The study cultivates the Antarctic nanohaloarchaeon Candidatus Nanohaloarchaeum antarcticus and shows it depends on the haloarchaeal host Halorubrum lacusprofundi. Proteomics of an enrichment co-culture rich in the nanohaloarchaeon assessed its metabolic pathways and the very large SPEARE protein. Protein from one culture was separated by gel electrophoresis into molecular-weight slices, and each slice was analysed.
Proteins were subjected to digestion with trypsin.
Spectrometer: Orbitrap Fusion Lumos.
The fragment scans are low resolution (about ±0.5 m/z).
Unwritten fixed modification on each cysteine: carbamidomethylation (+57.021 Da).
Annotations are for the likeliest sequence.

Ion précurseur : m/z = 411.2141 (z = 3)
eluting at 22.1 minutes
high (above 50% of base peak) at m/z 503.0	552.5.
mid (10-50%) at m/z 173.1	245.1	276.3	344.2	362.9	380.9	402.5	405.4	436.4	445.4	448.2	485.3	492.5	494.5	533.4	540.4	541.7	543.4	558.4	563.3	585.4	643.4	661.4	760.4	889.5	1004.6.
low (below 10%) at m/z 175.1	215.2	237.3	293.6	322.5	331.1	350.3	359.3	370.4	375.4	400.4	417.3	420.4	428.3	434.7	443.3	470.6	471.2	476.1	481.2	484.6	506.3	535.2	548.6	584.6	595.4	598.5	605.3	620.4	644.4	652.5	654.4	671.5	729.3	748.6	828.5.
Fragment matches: y1 +R = 175.1, y2 +T = 276.3, y4 +KE = 533.4, y5 +Q = 661.4, y6 +V = 760.4, y6++ = 380.9, y7 +E = 889.5, y7++ = 445.4, y8 +D = 1004.6, y8++ = 503.0, y9++ +V = 552.5, b7++ = 350.3, y5-H2O = 643.4, y7-H2O++ = 436.4
Peptide call: GAVDEVQKETR
Reliability: 99%
PTMs: none
Theoretical neutral mass: 1230.6204 Da
Error: +0.0 ppm
Matched intensity: 46%
Stretches of unproven order: G1-A2, K8-E9